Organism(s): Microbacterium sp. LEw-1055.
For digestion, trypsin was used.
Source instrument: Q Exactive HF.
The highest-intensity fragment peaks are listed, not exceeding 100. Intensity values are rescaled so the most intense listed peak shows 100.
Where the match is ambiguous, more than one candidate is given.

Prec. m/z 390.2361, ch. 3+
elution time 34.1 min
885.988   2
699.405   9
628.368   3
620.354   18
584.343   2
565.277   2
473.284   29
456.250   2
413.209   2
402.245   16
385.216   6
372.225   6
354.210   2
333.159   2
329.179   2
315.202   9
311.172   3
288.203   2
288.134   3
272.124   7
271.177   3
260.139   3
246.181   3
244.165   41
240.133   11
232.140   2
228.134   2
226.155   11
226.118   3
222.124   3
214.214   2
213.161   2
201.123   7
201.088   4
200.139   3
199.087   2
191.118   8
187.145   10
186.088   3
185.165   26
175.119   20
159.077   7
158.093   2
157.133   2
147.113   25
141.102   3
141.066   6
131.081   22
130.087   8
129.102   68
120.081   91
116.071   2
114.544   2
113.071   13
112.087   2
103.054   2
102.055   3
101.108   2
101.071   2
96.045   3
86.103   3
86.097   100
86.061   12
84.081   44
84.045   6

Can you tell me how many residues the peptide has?
Its length is 11 residues.

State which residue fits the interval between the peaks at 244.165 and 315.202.
The match is alanine (A): gap 71.037, residue mass 71.037.

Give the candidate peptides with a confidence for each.
LVEKAEALAPK
Certainty: firm

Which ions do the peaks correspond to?
y(1)+ +K at 147.113 | y(2)+ +P at 244.165 | y(3)+ +A at 315.202 | y(6)+ +EAL at 628.368 | y(7)+ +A at 699.405 | b(2)+ +LV at 213.161 | y(1)-H2O+ at 129.102 | y(1)-NH3+ at 130.087 | y(2)-H2O+ at 226.155 | a(2)+ at 185.165 | internal AEA at 272.124 | imm. E-H2O at 84.045 | imm. K-NH3 at 84.081 | imm. L/I at 86.097 | imm. K at 101.108 | imm. E at 102.055

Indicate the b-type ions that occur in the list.
b2.

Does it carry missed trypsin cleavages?
1 (after K4).